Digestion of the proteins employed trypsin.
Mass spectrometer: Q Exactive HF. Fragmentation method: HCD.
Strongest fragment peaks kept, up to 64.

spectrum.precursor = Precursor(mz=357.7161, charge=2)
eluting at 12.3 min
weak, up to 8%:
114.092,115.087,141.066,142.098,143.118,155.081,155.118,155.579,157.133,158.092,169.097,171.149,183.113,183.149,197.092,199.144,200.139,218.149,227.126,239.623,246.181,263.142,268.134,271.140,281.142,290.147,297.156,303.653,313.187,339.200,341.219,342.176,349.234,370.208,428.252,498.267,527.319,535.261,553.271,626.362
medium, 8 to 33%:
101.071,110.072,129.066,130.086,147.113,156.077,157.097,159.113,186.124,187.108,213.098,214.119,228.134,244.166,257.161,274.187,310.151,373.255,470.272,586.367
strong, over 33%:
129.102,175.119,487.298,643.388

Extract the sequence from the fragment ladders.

The precursor's neutral mass is 713.418 Da, given m/z 357.7161 and charge 2+.

y ladder as read from the C-terminus, with water plus a proton (19.018) as the base:
y1 175.119: +156.101 = R
y2 274.187: +99.068 = V
y3 373.255: +99.068 = V
y4 487.298: +114.043 = N
y5 586.367: +99.069 = V
y6 643.388: +57.021 = G
MH+ exceeds the last y ion by 71.04, corresponding to A

Beginning at a proton (1.007), read the b ions from the N-terminus:
b(n) 129.066: +128.059 = possibly Q, or A + G
b(n) 228.134: +99.068 = V
b(n) 342.176: +114.042 = N
From: last b ion; to: whole peptide (MH+ - H2O); difference: 354.24 = residues not identified by this step

The peptide comes out as AGVNVVR, calculated mass 713.418 Da.

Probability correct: 0.99
Peak assignments: 101.071 (a2); 129.066 (b2); 129.102 (GV-CO internal); 157.097 (GV internal); 158.092 (y1-NH3); 171.149 (VV-CO internal); 175.119 (y1); 186.124 (VN-CO internal); 199.144 (VV internal); 200.139 (a3); 214.119 (VN internal); 228.134 (b3); 257.161 (y2-NH3); 271.140 (GVN internal); 274.187 (y2); 313.187 (VNV internal); 342.176 (b4); 370.208 (GVNV internal); 373.255 (y3); 470.272 (y4-NH3); 487.298 (y4); 586.367 (y5); 626.362 (y6-NH3); 643.388 (y6)